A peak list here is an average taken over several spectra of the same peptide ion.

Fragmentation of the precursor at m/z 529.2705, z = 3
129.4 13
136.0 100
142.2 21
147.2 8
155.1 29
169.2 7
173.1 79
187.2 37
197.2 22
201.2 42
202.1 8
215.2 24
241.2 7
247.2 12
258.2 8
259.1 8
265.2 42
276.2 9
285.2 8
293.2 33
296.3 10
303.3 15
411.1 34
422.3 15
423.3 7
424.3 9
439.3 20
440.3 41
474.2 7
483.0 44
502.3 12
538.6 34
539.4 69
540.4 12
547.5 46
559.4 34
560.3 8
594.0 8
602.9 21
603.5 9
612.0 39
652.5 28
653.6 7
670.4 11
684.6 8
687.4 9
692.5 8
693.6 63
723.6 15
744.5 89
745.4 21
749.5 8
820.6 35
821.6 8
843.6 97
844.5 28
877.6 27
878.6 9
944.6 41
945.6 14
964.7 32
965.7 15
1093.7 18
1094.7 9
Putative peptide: AEYEESGPAIVHRK (confidence 0.99)
Modified residues: none
Chemical formula: C69H108N20O23
Calculated mass: 1584.7896 Da
Explained intensity: 55%
Cleavages seen: 12 of 13
Order taken from the database: A1-E2
Labelled peaks: 147.2 -> y1, 303.3 -> y2, 440.3 -> y3, 539.4 -> y4, 652.5 -> y5, 723.6 -> y6, 820.6 -> y7, 411.1 -> y7 2+, 877.6 -> y8, 439.3 -> y8 2+, 964.7 -> y9, 483.0 -> y9 2+, 1093.7 -> y10, 547.5 -> y10 2+, 612.0 -> y11 2+, 693.6 -> y12 2+, 201.2 -> b2, 247.2 -> b4 2+, 285.2 -> y2-H2O, 422.3 -> y3-H2O, 602.9 -> y11-H2O 2+, 684.6 -> y12-H2O 2+, 173.1 -> a2, 136.0 -> imm Y, 540.4 -> y4 13C, 653.6 -> y5 13C, 821.6 -> y7 13C, 878.6 -> y8 13C, 965.7 -> y9 13C, 1094.7 -> y10 13C

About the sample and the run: Material from Zea mays was analysed. Ions fragmented via HCD. MS2 resolution: low (0.5 m/z tolerance).